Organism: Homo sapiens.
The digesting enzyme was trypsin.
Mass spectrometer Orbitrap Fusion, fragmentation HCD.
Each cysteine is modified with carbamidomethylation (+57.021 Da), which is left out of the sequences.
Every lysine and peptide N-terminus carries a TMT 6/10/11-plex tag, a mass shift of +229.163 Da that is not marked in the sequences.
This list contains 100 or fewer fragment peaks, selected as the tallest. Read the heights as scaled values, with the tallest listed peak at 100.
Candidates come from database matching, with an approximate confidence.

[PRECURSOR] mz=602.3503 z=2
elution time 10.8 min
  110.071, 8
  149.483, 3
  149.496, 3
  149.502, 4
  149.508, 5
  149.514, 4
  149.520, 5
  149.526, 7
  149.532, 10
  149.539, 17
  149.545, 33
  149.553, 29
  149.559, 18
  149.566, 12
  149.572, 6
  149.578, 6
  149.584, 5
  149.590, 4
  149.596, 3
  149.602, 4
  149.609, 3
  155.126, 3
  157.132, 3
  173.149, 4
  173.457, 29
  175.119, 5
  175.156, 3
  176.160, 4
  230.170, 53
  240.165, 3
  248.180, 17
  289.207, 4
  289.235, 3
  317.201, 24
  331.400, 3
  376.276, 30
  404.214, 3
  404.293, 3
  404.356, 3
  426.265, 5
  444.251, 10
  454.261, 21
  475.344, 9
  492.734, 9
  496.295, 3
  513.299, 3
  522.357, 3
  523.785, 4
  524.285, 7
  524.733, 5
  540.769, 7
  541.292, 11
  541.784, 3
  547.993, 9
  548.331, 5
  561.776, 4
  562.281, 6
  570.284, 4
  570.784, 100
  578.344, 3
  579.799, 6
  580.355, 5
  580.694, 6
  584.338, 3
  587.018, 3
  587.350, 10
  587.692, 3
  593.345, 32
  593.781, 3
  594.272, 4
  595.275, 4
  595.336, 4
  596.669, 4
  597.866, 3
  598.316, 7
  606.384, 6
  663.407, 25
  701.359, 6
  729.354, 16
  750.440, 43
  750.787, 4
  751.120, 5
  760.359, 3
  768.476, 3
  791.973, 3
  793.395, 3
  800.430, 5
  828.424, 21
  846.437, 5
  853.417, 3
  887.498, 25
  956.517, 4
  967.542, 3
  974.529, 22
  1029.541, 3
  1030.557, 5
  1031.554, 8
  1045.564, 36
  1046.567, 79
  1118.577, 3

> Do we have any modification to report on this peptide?
None.

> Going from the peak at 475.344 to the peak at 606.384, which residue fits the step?
Gap: 131.040 | Match: methionine (M) | Residue mass: 131.040

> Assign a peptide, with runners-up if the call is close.
SHSGMVK (confident, 99%)

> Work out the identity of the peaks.
110.071	H immonium
230.170	intact tag
289.207	a(1)
317.201	b(1)
376.276	y(1)
426.265	a(2)
444.251	y(6)^2+
454.261	b(2)
475.344	y(2)
513.299	a(3)
541.292	b(3)
593.345	precursor-H2O^2+
598.316	b(4)
606.384	y(3)
663.407	y(4)
701.359	a(5)
729.354	b(5)
750.440	y(5)
800.430	a(6)
828.424	b(6)
887.498	y(6)

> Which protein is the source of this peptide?
Golgi-resident adenosine 3',5'-bisphosphate 3'-phosphatase (BPNT2, Q9NX62), residues 244 to 250.

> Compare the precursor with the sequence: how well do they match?
Compared with the calculated m/z (602.3496), the error amounts to +1.1 ppm.

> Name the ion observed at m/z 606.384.
The signal at m/z 606.384 is annotated y(3): the last 3 residues (MVK), charge 1+.

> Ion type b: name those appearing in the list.
b1, b2, b3, b4, b5 and b6.